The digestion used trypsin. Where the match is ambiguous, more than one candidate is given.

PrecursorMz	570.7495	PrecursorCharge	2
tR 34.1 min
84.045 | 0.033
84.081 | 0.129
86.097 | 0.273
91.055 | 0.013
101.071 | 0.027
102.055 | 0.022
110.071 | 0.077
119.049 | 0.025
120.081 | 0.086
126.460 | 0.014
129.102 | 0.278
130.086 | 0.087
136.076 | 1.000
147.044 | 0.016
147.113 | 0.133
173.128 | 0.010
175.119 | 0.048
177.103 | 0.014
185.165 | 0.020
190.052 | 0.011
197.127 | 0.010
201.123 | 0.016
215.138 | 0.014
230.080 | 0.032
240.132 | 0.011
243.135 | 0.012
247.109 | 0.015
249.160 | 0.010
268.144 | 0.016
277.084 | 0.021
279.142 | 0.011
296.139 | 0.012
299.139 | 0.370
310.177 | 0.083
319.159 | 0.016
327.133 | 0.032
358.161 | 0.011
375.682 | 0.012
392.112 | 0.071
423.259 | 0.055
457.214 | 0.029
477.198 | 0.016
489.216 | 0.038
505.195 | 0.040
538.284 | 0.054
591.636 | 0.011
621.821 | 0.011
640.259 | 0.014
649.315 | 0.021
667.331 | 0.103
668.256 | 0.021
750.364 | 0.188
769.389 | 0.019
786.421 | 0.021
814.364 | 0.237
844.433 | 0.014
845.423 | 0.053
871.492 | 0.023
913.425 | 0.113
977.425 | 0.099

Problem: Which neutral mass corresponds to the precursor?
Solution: 1139.484 Da, which is the difference m/z − 1.00728 multiplied by 2.

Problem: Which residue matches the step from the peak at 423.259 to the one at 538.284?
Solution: The spacing of 115.025 matches aspartate (D), whose residue mass is 115.027.

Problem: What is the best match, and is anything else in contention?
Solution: YYM[Oxidation]EDLYK (confidence 0.99)

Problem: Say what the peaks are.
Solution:
| m/z | ion |
|---|---|
| 147.113 | y1 |
| 310.177 | y2 |
| 423.259 | y3 |
| 538.284 | y4 |
| 667.331 | y5 |
| 814.364 | y6 |
| 977.425 | y7 |
| 489.216 | y7^2 |
| 327.133 | b2 |
| 129.102 | y1-H2O |
| 130.086 | y1-NH3 |
| 649.315 | y5-H2O |
| 750.364 | y6-CH4SO |
| 913.425 | y7-CH4SO |
| 457.214 | y7-CH4SO^2 |
| 299.139 | a2 |
| 277.084 | int M[Oxidation]E |
| 358.161 | int EDL |
| 392.112 | int M[Oxidation]ED |
| 505.195 | int M[Oxidation]EDL |
| 84.045 | Imm-E-H2O |
| 84.081 | Imm-K-NH3 |
| 86.097 | Imm-L/I |
| 102.055 | Imm-E |
| 136.076 | Imm-Y |